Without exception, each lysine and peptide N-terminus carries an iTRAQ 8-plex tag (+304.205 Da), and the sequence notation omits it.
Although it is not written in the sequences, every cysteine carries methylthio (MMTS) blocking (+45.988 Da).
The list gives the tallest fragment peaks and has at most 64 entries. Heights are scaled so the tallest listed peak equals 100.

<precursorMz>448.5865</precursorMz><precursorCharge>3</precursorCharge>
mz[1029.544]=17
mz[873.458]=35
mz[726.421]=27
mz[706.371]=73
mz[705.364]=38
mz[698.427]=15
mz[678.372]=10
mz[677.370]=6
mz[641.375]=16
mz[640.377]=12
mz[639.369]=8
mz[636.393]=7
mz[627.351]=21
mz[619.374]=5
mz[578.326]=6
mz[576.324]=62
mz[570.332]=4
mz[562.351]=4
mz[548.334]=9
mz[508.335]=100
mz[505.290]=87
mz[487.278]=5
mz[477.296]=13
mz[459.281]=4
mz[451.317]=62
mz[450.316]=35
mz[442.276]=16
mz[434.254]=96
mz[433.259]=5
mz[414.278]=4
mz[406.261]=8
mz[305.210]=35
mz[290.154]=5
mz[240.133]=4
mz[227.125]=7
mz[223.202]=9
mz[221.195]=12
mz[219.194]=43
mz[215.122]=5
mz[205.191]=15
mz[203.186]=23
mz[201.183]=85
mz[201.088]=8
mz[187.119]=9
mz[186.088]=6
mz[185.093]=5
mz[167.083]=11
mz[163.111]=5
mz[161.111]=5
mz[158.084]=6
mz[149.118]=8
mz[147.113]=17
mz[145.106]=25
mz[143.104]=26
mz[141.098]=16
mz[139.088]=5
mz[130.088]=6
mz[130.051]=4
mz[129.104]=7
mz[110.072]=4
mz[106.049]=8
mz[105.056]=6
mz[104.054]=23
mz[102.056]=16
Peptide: EAAEMGK
Assignment confidence: high, 99%
PTMs: only the fixed ones
Molecular formula: C43[13C]14H98N14[15N]2O18S
Theoretical neutral mass: 1342.7376 Da
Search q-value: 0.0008
Measured neutral mass: 1342.738 Da
Order not fixed by the main ion series: none
Identified fragments:
imm. M 104.054
imm. M+i 105.056
cleaved tag 305.210
a1 406.261
b1 434.254
y1 451.317
a2 477.296
b2-H2O 487.278
b2 505.290
y2 508.335
a3 548.334
b3 576.324
y3 639.369
a4 677.370
b4 705.364

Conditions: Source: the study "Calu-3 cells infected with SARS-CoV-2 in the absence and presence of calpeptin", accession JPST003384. Species: Homo sapiens. Conditions of this sample: strain: Calu-3; material: cells. The digest was prepared with trypsin. Data were collected on TripleTOF 5600.